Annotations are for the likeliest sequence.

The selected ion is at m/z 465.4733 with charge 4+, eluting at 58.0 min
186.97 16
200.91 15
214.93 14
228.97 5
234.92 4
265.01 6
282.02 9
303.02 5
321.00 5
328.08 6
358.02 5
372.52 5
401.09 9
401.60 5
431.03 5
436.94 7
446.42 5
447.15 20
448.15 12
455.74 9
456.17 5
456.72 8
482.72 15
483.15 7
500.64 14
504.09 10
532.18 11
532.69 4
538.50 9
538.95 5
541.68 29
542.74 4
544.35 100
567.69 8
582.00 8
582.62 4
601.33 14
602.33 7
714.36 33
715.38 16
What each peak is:
482.72	y8++
567.69	y10++
500.64	y13+++
544.35	y14+++
582.00	y15+++
228.97	b2
447.15	a4
401.09	y3-NH3 or y7++
532.18	y4 or y9++
Top candidate: N[+0.9840]LMDHIAVYGPDNDKR
Reliability: fairly high
Modified residues: deamidation on N1
Formula: C79H123N23O27S
Explained intensity: 40%
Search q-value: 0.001
Observed mass: 1857.864 Da

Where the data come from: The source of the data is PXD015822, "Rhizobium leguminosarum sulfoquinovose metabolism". The biological material was derived from Rhizobium cf. leguminosarum. Recorded for this sample: material: whole cell lysate; treatment: sulfoquinovose. Proteins were proteolysed with trypsin. For these measurements the instrument was LTQ Orbitrap Elite and fragmentation was done by CID. Fragment m/z values are accurate only to about 0.5.